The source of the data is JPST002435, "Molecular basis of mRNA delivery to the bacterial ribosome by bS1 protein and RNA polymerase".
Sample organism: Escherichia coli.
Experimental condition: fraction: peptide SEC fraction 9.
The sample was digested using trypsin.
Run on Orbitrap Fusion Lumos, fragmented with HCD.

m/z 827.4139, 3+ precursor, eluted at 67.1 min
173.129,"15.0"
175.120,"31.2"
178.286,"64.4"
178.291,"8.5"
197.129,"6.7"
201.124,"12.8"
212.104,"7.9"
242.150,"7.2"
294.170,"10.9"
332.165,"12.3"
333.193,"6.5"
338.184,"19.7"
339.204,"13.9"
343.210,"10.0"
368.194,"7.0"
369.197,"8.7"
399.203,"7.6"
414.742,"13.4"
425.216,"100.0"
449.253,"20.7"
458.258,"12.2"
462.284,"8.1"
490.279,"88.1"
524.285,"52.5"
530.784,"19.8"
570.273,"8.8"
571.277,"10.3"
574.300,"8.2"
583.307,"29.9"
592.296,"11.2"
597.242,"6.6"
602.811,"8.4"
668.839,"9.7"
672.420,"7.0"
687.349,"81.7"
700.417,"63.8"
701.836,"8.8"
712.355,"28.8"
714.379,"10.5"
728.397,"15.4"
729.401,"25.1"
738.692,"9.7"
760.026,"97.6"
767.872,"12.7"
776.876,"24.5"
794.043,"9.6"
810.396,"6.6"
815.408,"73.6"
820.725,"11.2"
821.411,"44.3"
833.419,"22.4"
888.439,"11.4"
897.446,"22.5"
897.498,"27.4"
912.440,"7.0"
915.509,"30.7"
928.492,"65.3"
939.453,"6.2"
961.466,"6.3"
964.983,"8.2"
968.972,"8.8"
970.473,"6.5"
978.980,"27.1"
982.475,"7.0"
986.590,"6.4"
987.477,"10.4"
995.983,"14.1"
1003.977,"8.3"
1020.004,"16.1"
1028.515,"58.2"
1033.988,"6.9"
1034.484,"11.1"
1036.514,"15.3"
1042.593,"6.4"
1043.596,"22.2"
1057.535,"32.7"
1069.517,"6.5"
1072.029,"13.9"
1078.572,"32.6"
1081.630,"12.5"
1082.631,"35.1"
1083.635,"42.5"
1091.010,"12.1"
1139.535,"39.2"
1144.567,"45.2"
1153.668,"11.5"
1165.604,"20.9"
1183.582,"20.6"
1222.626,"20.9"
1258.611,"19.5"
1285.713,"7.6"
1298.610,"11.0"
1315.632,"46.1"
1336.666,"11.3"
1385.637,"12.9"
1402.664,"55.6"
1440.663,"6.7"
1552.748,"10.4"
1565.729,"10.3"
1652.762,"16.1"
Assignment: RSVFPIQSYSGNSELQYVSYR
P(correct): 99%
Monoisotopic mass: 2479.2132 Da
Bond coverage: 18 of 20
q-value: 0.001
Precursor neutral mass: 2479.220 Da
Stretches of unproven order: R1-V3
Peak annotations: y1 at 175.120 | int(IQ) at 242.150 | b5^2 at 294.170 | y2 at 338.184 | int(PIQ) at 339.204 | b3 at 343.210 | y6-H2O^2 at 399.203 | b7^2 at 414.742 | y3 at 425.216 | b8-H2O^2 at 449.253 | b8^2 at 458.258 | a4 at 462.284 | b4 at 490.279 | y4 at 524.285 | b9-H2O^2 at 530.784 | b10-H2O^2 at 574.300 | b10^2 at 583.307 | b11-H2O^2 at 602.811 | b12^2 at 668.839 | a6 at 672.420 | y5 at 687.349 | b6 at 700.417 | y12^2 at 701.836 | b13^2 at 712.355 | b14-H2O^2 at 767.872 | b14^2 at 776.876 | y6 at 815.408 | precursor-H2O^3 at 821.411 | b15^2 at 833.419 | b16-H2O^2 at 888.439 | b16^2 at 897.446 | b8-H2O at 897.498 | b8 at 915.509 | y7 at 928.492 | b17-NH3^2 at 970.473 | b17^2 at 978.980 | y17-NH3^2 at 987.477 | y17^2 at 995.983 | b18-NH3^2 at 1020.004 | b18^2 at 1028.515 | y8 at 1057.535 | y18^2 at 1069.517 | b19^2 at 1072.029 | b9 at 1078.572 | y9 at 1144.567 | b10 at 1165.604 | b11 at 1222.626 | y10 at 1258.611 | y11-NH3 at 1298.610 | y11 at 1315.632 | b12 at 1336.666 | y12-NH3 at 1385.637 | y12 at 1402.664 | b14 at 1552.748 | y13 at 1565.729 | y14 at 1652.762